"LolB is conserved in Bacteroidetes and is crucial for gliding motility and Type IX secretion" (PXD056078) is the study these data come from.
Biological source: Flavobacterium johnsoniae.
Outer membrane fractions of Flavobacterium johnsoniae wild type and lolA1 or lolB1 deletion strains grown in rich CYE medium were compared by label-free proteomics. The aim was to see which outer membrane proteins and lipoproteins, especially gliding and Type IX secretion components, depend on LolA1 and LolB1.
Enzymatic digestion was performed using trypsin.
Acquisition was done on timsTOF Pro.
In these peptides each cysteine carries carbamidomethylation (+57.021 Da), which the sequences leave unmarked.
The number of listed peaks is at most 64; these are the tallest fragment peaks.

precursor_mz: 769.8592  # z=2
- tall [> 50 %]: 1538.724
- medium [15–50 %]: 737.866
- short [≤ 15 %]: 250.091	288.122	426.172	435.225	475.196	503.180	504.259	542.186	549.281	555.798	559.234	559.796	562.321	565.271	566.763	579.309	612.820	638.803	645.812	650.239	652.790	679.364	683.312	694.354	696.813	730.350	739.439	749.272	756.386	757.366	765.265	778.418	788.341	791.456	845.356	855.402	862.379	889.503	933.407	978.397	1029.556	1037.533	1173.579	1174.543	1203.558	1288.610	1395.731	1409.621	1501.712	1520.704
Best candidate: SYDHM(+15.99)LVDKSAEK (confidence 90%)
Formula: C65H103N17O24S
Calculated monoisotopic mass: 1537.7083 Da
Error: -2.9 ppm
Share of listed intensity explained: 67%
Cleavages seen: 7 of 12
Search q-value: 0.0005
Source protein: Small ribosomal subunit protein uS10 (rpsJ, A5FMY2)
Position in protein: 11-23
Taxon: Flavobacterium johnsoniae
Order taken from the database: S1-Y2, L6-V7, K9-E12
Assignments: precursor = 1538.724; precursor-CH4SO^2 = 737.866; y5 = 562.321; y10 = 1173.579; y11 = 1288.610; y8 = 889.503; b10-H2O = 1174.543; b7 = 862.379; b4 = 503.180; b12^2 = 696.813; a4 = 475.196